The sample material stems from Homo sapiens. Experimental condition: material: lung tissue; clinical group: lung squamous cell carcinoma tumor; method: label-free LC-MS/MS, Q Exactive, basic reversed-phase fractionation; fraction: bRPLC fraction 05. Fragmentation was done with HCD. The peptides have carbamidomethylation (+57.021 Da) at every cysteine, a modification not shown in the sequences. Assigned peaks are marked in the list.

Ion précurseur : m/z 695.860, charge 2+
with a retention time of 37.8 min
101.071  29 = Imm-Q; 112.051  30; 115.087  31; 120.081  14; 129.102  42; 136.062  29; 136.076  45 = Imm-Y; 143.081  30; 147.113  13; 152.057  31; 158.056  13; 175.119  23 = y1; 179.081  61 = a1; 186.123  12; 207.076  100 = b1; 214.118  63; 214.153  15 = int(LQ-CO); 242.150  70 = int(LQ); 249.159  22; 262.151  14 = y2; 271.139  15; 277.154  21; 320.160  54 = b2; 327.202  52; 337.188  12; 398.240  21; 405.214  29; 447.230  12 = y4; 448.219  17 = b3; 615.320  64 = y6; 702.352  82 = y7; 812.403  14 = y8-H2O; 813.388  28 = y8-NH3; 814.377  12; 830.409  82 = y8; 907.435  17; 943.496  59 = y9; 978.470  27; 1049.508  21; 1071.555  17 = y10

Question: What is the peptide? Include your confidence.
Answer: [Carbamyl]-YLQIQSPAGQSR
How sure: high

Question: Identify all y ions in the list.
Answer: y1, y2, y4, y6, y7, y8, y9 and y10.